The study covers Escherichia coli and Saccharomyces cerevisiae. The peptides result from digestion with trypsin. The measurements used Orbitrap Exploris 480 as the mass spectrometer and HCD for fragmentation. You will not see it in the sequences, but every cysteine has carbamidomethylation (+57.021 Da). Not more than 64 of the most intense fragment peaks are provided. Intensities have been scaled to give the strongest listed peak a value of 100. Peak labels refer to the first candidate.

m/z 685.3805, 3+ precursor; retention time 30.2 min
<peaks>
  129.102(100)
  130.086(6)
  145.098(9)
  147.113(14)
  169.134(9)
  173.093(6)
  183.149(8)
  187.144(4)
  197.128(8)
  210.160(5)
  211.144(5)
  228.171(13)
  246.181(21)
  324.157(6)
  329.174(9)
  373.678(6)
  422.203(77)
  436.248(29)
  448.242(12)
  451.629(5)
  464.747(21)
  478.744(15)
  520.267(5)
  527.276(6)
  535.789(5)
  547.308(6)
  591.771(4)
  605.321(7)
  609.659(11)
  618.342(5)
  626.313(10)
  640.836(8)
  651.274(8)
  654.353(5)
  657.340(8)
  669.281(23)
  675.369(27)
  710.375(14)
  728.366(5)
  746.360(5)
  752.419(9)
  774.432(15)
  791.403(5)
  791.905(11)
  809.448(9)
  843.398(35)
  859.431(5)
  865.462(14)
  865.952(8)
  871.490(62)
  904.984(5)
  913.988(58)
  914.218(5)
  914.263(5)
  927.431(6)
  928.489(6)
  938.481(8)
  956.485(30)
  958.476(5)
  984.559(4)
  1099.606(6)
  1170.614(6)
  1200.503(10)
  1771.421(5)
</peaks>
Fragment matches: 147.113 y(1); 246.181 y(2); 448.242 y(4); 547.308 y(5); 618.342 y(6); 675.369 y(7); 774.432 y(8); 871.490 y(9); 436.248 y(9) 2+; 1099.606 y(11); 654.353 y(13) 2+; 752.419 y(15) 2+; 865.462 y(17) 2+; 913.988 y(18) 2+; 609.659 y(18) 3+; 228.171 b(2); 535.789 b(10) 2+; 904.984 b(18) 2+; 129.102 y(1)-H2O; 130.086 y(1)-NH3; 210.160 b(2)-H2O; 211.144 b(2)-NH3; 527.276 b(10)-NH3 2+; 169.134 internal VP-CO; 197.128 internal VP; 324.157 internal PPE; 657.340 internal PPEPVH
Matches:
1. KVPPEPVHADIPVGAVSDVK (very strong)
Mods: none
Formula: C93H152N24O28
Intensity explained: 53%
Neutral mass: 2053.120 Da